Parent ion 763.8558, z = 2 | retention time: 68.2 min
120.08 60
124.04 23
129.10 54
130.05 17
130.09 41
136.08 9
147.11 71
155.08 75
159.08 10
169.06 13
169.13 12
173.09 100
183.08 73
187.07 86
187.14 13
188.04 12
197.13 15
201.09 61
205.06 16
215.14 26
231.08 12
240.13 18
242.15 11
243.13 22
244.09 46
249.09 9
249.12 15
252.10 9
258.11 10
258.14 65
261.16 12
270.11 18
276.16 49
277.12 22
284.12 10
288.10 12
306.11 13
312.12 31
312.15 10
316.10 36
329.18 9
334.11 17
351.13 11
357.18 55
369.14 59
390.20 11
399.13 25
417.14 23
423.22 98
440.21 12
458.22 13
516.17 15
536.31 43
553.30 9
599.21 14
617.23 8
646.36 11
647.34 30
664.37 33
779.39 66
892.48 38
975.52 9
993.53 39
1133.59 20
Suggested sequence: EAEGM(ox)TLDQLFEK 99%
Molecular formula: C65H103N15O25S
Backbone bonds with an ion: 9 of 12
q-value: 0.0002
Protein: Lipoprotein (TDE_0186, Q73RA5)
Location: 36-48
Identified fragments: y1 = 147.11, y2 = 276.16, y3 = 423.22, y4 = 536.31, y5 = 664.37, y6 = 779.39, y6++ = 390.20, y7 = 892.48, y8 = 993.53, b2 = 201.09, y1-H2O = 129.10, y1-NH3 = 130.09, y2-H2O = 258.14, y5-H2O = 646.36, y5-NH3 = 647.34, y8-H2O = 975.52, y10-CH4SO = 1133.59, b2-H2O = 183.08, b3-H2O = 312.12, b4-H2O = 369.14, b5-H2O = 516.17, b6-H2O = 617.23, a2 = 173.09, EG-CO internal = 159.08, EG-H2O internal = 169.06, EG internal = 187.07, TL-CO internal = 187.14, TL-H2O internal = 197.13, GM(ox) internal = 205.06, TL internal = 215.14, M(ox)T-H2O internal = 231.08, QL internal = 242.15, DQ internal = 244.09, M(ox)T internal = 249.09, FE-CO internal = 249.12, AEG internal = 258.11, LF internal = 261.16, FE internal = 277.12, GM(ox)T internal = 306.11, EGM(ox)-H2O internal = 316.10, EGM(ox) internal = 334.11, LDQ internal = 357.18, TLDQ internal = 458.22, imm. F = 120.08

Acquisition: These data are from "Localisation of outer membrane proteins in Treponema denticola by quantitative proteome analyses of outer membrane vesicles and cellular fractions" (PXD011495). Sampled organism(s): Treponema denticola ATCC 35405. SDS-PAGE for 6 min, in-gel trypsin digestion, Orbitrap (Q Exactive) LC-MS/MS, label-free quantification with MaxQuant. The sample: strain: ATCC 35405. The digesting enzyme was trypsin. Measurements were performed with Q Exactive as the instrument.